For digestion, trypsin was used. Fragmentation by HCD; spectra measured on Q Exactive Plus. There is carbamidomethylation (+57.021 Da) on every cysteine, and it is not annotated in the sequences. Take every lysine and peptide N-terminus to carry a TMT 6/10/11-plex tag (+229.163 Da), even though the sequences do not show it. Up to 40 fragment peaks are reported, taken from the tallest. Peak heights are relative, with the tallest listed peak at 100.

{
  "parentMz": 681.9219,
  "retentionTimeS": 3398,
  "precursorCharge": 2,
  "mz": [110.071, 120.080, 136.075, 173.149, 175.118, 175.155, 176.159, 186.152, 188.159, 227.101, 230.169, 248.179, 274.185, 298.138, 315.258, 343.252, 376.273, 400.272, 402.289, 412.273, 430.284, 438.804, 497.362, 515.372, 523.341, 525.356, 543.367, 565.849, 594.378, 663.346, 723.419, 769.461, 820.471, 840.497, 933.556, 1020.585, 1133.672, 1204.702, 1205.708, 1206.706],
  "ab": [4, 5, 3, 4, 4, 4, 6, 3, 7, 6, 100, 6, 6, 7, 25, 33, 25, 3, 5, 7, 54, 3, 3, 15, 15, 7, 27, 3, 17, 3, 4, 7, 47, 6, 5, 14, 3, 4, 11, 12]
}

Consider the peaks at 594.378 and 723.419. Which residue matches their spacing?
The residue matching the gap of 129.041 is glutamate (E), residue mass 129.043.

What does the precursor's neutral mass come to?
1361.829 Da, calculated as (m/z − 1.00728) × 2.

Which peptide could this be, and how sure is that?
ISLPEAFK (0.99)

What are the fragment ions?
120.080 immonium F | 227.101 PE internal | 230.169 tag ion | 298.138 PEA internal | 315.258 a1 | 343.252 b1 | 376.273 y1 | 402.289 a2 | 412.273 b2-H2O | 430.284 b2 | 515.372 a3 | 523.341 y2 | 525.356 b3-H2O | 543.367 b3 | 594.378 y3 | 723.419 y4 | 769.461 b5 | 820.471 y5 | 840.497 b6 | 933.556 y6 | 1020.585 y7

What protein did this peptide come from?
Pre-rRNA-processing protein TSR1 homolog (Tsr1, Q5SWD9), residues 94 to 101.

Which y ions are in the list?
y1, y2, y3, y4, y5, y6 and y7.

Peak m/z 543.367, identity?
m/z 543.367, ion b3, the first 3 residues (ISL), charge 1+.